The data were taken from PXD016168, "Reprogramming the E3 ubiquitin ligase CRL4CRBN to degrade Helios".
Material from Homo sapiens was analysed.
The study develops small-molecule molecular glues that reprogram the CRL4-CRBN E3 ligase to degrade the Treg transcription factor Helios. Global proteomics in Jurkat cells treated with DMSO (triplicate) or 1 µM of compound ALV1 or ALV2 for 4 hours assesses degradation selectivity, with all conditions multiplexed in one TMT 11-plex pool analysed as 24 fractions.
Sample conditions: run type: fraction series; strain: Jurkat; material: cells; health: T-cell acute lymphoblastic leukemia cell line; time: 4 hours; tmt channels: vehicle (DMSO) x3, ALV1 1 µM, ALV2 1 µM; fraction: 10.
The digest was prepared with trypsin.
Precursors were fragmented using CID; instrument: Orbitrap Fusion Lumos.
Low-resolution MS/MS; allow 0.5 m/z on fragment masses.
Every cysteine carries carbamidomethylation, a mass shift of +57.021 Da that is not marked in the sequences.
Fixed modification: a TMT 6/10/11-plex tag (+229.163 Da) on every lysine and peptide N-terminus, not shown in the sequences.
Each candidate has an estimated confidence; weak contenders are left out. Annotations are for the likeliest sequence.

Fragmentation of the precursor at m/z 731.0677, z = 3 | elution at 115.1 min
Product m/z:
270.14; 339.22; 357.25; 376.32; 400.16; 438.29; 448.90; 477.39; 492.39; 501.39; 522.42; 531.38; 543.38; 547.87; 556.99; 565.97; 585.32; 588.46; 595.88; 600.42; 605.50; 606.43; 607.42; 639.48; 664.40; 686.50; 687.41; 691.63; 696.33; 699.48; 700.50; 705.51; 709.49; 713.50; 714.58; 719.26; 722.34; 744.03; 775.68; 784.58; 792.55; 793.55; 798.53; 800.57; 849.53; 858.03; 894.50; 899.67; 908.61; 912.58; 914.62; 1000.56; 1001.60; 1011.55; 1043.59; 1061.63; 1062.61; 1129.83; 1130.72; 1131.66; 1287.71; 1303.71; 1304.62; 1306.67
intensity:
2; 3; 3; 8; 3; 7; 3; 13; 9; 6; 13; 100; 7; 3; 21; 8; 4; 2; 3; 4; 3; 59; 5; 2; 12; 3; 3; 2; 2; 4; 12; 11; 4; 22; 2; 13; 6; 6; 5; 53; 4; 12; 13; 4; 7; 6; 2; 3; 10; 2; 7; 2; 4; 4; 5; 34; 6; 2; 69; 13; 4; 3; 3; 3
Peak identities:
376.32  y(1)
477.39  y(2)
606.43  y(3)
705.51  y(4)
792.55  y(5)
849.53  y(6)
1061.63  y(8)
531.38  y(8)²⁺
595.88  y(9)²⁺
696.33  y(11)²⁺
543.38  b(3)
600.42  b(4)
713.50  b(5)
800.57  b(6)
914.62  b(7)
1001.60  b(8)
501.39  b(8)²⁺
1130.72  b(9)
565.97  b(9)²⁺
700.50  b(12)²⁺
744.03  b(13)²⁺
793.55  b(14)²⁺
858.03  b(15)²⁺
908.61  b(16)²⁺
588.46  y(3)-H2O
1043.59  y(8)-H2O
522.42  y(8)-H2O²⁺
492.39  b(8)-H2O²⁺
556.99  b(9)-H2O²⁺
605.50  b(10)-H2O²⁺
784.58  b(14)-H2O²⁺
607.42  y(3) M+1
714.58  b(5) M+1
1062.61  y(8) M+1
1131.66  b(9) M+1
Best candidate: SLLGLSNSEPN[Deamidated]GSVETK
Estimated confidence: very high, 98%
Chemical formula: C88[13C]8H161N21[15N]2O34
Bonds covered: 13 of 16
Protein match: Striatin-3 (STRN3, Q13033)
Stretches of unproven order: S1-L3, P10-N11